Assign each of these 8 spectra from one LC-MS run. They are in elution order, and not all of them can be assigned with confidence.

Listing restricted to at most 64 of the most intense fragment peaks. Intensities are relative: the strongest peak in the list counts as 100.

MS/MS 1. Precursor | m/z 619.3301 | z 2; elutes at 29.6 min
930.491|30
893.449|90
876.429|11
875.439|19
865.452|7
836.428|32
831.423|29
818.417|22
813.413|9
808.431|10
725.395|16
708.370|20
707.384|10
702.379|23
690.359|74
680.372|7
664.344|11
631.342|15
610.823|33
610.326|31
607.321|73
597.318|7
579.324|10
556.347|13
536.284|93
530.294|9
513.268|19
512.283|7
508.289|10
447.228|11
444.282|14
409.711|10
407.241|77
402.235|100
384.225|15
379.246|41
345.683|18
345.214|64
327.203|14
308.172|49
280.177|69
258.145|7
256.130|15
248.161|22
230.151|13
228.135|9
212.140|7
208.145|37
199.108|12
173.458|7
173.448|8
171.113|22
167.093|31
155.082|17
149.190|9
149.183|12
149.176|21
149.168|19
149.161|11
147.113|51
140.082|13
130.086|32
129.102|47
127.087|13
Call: H(cam)LVEATQGPTK
Certainty: speculative
Lower-ranked matches: (cam)-HLVEATQGPTK [speculative]
Localization is not certain.
Ions assigned, assuming the first: 127.087 is internal-GP-CO | 129.102 is y1-H2O+ | 130.086 is y1-NH3+ | 147.113 is y1+ | 155.082 is internal-GP | 167.093 is a1+ | 171.113 is internal-PT-CO | 199.108 is internal-PT | 230.151 is y2-H2O+ | 248.161 is y2+ | 256.130 is internal-GPT | 280.177 is a2+ | 308.172 is b2+ | 327.203 is y3-H2O+ | 345.214 is y3+ | 345.683 is b6-H2O++ | 379.246 is a3+ | 384.225 is y4-H2O+ | 402.235 is y4+ | 407.241 is b3+ | 409.711 is b7-H2O++ | 447.228 is b8++ | 508.289 is a4+ | 512.283 is y5-H2O+ | 513.268 is y5-NH3+ | 530.294 is y5+ | 536.284 is b4+ | 579.324 is a5+ | 607.321 is b5+ | 610.326 is precursor-H2O++ | 610.823 is precursor-NH3++ | 631.342 is y6+ | 680.372 is a6+ | 690.359 is b6-H2O+ | 702.379 is y7+ | 708.370 is b6+ | 808.431 is a7+ | 813.413 is y8-H2O+ | 818.417 is b7-H2O+ | 831.423 is y8+ | 836.428 is b7+ | 865.452 is a8+ | 875.439 is b8-H2O+ | 876.429 is b8-NH3+ | 893.449 is b8+ | 930.491 is y9+

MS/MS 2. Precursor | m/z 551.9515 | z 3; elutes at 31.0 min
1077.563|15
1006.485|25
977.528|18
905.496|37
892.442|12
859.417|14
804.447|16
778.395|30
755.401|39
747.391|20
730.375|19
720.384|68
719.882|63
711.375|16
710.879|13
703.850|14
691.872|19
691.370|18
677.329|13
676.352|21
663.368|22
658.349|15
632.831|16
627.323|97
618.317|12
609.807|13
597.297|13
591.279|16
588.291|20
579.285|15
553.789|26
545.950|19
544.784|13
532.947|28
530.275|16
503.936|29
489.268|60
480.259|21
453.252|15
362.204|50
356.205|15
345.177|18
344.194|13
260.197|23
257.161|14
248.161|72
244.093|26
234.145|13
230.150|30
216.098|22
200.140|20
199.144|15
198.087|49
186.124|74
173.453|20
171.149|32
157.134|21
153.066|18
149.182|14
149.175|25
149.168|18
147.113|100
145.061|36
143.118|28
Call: GSAGKFEGK(me)DTTVNTK
Certainty: good
Molecular formula: C70H116N20O26
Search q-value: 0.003
Ions assigned: 145.061 is b2+ | 147.113 is y1+ | 186.124 is internal-GK | 198.087 is b3-H2O+ | 200.140 is internal-GK(me) | 216.098 is b3+ | 230.150 is y2-H2O+ | 248.161 is y2+ | 257.161 is internal-AGK | 344.194 is y3-H2O+ | 345.177 is y3-NH3+ | 362.204 is y3+ | 480.259 is y9-H2O++ | 489.268 is y9++ | 503.936 is y14+++ | 530.275 is b6-H2O+ | 532.947 is y15+++ | 544.784 is y10-H2O++ | 545.950 is precursor-H2O+++ | 553.789 is y10++ | 588.291 is b12-H2O++ | 597.297 is b12++ | 618.317 is y11-H2O++ | 627.323 is y11++ | 663.368 is y6+ | 677.329 is b7+ | 691.370 is y12++ | 691.872 is y12++ isotope | 703.850 is b14++ | 710.879 is y13-H2O++ | 711.375 is y13-NH3++ | 719.882 is y13++ | 720.384 is y13++ isotope | 755.401 is y14++ | 778.395 is y7+ | 977.528 is y9+

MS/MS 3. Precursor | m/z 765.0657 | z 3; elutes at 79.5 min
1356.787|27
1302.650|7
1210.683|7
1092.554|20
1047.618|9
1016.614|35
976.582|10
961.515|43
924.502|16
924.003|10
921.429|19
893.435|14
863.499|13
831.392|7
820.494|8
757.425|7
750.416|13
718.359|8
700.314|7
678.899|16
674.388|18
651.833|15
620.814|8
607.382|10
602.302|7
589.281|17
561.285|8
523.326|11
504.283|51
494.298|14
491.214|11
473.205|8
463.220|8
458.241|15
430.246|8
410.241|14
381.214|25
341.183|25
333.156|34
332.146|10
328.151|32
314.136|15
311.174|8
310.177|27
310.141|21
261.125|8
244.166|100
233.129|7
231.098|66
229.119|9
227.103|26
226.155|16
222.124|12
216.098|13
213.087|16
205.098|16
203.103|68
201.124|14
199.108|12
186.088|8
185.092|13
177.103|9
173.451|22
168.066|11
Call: TETNPETYPDKPVNVIIAYK isolated at M+1
Certainty: firm
Molecular formula: C104H162N24O34
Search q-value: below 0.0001
Ions assigned: 203.103 is a2+ | 213.087 is b2-H2O+ | 231.098 is b2+ | 310.141 is internal-PET-H2O | 310.177 is y2+ | 311.174 is internal-PVN | 314.136 is b3-H2O+ | 328.151 is internal-PET | 332.146 is b3+ | 341.183 is internal-PDK | 381.214 is y3+ | 410.241 is internal-PVNV | 491.214 is internal-PETY | 494.298 is y4+ | 523.326 is internal-PVNVI | 607.382 is y5+ | 678.899 is y12++ | 820.494 is y7+ | 924.003 is y16++ | 924.502 is y16++ isotope | 1016.614 is y9+ | 1356.787 is y12+

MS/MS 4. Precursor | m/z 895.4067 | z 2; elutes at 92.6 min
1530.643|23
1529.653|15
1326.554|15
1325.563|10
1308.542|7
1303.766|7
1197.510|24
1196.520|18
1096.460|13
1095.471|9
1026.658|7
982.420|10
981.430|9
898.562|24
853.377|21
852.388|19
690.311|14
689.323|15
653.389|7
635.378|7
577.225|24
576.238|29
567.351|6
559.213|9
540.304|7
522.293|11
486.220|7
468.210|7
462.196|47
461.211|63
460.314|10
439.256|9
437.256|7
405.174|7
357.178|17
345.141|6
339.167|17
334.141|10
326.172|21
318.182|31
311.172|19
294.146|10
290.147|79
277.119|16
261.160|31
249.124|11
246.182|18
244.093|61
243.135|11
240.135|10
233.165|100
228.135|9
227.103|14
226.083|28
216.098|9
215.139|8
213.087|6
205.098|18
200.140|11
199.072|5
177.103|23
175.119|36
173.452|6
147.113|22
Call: FIGFETNEYLNGN(deam)DR
Certainty: good
Lower-ranked matches: FIGFETNEYLN(deam)GNDR [speculative]
Localization is not certain.
Molecular formula: C79H112N20O28
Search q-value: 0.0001
Ions assigned, assuming the first: 175.119 is y1+ | 233.165 is a2+ | 261.160 is b2+ | 290.147 is y2+ | 318.182 is b3+ | 334.141 is internal-GFE | 345.141 is internal-ETN | 405.174 is y3+ | 462.196 is y4+ | 559.213 is y5-NH3+ | 576.238 is y5+ | 689.323 is y6+ | 852.388 is y7+ | 981.430 is y8+ | 1095.471 is y9+ | 1196.520 is y10+ | 1308.542 is y11-NH3+ | 1325.563 is y11+ | 1529.653 is y13+

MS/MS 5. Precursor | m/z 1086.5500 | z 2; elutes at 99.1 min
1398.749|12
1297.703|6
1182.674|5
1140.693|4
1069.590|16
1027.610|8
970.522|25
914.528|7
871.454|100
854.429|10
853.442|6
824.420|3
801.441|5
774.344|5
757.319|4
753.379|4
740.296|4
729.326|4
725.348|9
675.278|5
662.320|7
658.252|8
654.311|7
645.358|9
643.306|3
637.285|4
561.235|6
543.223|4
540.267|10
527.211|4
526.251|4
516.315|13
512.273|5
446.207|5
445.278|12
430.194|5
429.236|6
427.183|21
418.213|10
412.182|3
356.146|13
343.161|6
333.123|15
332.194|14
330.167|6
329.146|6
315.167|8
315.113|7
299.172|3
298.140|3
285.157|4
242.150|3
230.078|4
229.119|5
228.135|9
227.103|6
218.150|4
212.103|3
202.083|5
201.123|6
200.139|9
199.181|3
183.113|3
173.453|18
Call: MSNIN(deam)NVTDIVVPEEALNAK
Certainty: firm
Molecular formula: C92H154N24O34S
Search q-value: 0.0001
Ions assigned: 200.139 is y2-H2O+ | 201.123 is y2-NH3+ | 202.083 is internal-SN | 218.150 is y2+ | 227.103 is internal-PE | 228.135 is internal-NI | 229.119 is internal-IN(deam) | 230.078 is internal-N(deam)N | 299.172 is internal-ALN | 315.113 is b3-H2O+ | 315.167 is y3-NH3+ | 329.146 is internal-N(deam)NV | 330.167 is internal-TDI | 332.194 is y3+ | 333.123 is b3+ | 343.161 is internal-NIN(deam) | 356.146 is internal-PEE | 418.213 is a4+ | 427.183 is internal-PEEA | 429.236 is internal-VTDI | 430.194 is internal-SNIN(deam) | 445.278 is y4+ | 446.207 is b4+ | 516.315 is y5+ | 540.267 is internal-PEEAL | 543.223 is b5-H2O+ | 561.235 is b5+ | 645.358 is y6+ | 654.311 is internal-PEEALN | 658.252 is b6-NH3+ | 675.278 is b6+ | 757.319 is b7-NH3+ | 774.344 is b7+ | 853.442 is y8-H2O+ | 854.429 is y8-NH3+ | 871.454 is y8+ | 970.522 is y9+ | 1069.590 is y10+ | 1182.674 is y11+ | 1297.703 is y12+ | 1398.749 is y13+

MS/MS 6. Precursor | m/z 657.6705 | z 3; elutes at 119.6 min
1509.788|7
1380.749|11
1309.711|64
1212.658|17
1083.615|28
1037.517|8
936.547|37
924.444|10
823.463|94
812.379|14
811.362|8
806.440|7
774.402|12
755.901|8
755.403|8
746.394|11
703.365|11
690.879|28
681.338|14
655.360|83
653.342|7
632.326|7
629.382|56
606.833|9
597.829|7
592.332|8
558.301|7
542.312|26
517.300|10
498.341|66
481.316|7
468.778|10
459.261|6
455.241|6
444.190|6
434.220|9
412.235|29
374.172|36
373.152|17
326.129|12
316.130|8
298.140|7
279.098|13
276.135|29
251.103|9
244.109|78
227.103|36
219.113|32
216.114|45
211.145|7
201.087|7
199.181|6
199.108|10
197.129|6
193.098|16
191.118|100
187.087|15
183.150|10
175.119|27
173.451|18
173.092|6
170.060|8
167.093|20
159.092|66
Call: AFGWEAPEFIH(cam)MPLLR
Certainty: good
Molecular formula: C94H135N23O22S
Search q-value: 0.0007
Ions assigned: 159.092 is imm(W) | 173.092 is internal-EA-CO | 175.119 is y1+ | 183.150 is internal-PL-CO | 191.118 is a2+ | 199.108 is internal-PE-CO | 201.087 is internal-EA | 211.145 is internal-PL | 216.114 is internal-GW-CO | 219.113 is b2+ | 227.103 is internal-PE | 244.109 is internal-GW | 276.135 is b3+ | 298.140 is internal-EAP | 316.130 is internal-WE | 326.129 is internal-H(cam)M | 373.152 is internal-GWE | 374.172 is internal-PEF | 412.235 is y6++ | 444.190 is internal-GWEA | 455.241 is internal-FIH(cam) | 468.778 is y7++ | 481.316 is y4-NH3+ | 498.341 is y4+ | 542.312 is y8++ | 597.829 is y9-H2O++ | 606.833 is y9++ | 629.382 is y5+ | 655.360 is y10++ | 681.338 is internal-PEFIH(cam) | 690.879 is y11++ | 746.394 is y12-H2O++ | 755.403 is y12++ | 755.901 is y12++ isotope | 806.440 is y6-NH3+ | 812.379 is internal-PEFIH(cam)M | 823.463 is y6+ | 936.547 is y7+ | 1083.615 is y8+ | 1212.658 is y9+ | 1309.711 is y10+ | 1380.749 is y11+ | 1509.788 is y12+

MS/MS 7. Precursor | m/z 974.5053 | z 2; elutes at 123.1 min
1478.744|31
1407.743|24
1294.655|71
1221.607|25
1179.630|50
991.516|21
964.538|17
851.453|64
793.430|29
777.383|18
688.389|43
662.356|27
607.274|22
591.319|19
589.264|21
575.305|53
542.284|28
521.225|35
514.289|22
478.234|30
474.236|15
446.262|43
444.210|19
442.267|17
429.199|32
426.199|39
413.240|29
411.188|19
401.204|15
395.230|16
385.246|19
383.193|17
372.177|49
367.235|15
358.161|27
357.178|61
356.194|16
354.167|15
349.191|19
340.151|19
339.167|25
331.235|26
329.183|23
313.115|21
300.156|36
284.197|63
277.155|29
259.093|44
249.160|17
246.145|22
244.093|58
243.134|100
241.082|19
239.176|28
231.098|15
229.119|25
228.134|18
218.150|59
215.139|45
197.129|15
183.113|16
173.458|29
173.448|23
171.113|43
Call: LN(deam)QIGSLTETLDAIEMAK
Certainty: good
Lower-ranked matches: LNQ(deam)IGSLTETLDAIEMAK [speculative]
Localization is not certain.
Molecular formula: C83H142N20O31S
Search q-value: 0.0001
Ions assigned, assuming the first: 218.150 is y2+ | 229.119 is b2+ | 300.156 is internal-LDA | 329.183 is a3+ | 339.167 is b3-H2O+ | 340.151 is b3-NH3+ | 349.191 is y3+ | 357.178 is b3+ | 401.204 is internal-TLDA | 413.240 is internal-LDAI | 429.199 is internal-DAIE | 478.234 is y4+ | 591.319 is y5+ | 662.356 is y6+ | 777.383 is y7+ | 991.516 is y9+ | 1221.607 is y11+ | 1478.744 is y14+

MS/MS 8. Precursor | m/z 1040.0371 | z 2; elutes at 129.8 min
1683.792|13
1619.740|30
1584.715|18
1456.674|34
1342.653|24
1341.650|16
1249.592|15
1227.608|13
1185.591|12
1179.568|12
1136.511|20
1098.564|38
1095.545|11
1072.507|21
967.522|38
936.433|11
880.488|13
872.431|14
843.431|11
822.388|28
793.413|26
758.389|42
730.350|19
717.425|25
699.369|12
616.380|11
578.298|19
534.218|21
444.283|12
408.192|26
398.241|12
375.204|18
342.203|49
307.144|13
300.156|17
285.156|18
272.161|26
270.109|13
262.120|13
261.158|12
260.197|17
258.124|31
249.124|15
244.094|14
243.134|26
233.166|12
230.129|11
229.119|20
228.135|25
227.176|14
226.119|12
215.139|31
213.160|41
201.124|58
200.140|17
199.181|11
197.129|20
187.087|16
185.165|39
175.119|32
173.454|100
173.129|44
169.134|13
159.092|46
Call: VLEIFNLLAENPM(ox)GLTC(cam)K isolated at M+1
Certainty: good
Molecular formula: C92H152N22O28S2
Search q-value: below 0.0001
Ions assigned: 185.165 is a2+ | 213.160 is b2+ | 307.144 is y2+ | 342.203 is b3+ | 408.192 is y3+ | 578.298 is y5+ | 699.369 is b6-NH3+ | 730.350 is y13-NH3++ | 758.389 is y7-CH4SO+ | 822.388 is y7+ | 872.431 is y8-CH4SO+ | 936.433 is y8+ | 1072.507 is y10-CH4SO+ | 1136.511 is y10+ | 1185.591 is y11-CH4SO+ | 1249.592 is y11+

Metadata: The sample comes from Fusobacterium nucleatum subsp. nucleatum ATCC 23726. Sample conditions: strain: ATCC 23726; material: cells; genome: NZ_CP028109.1. Digested with trypsin. The instrument was Orbitrap Fusion, and the fragmentation method was HCD.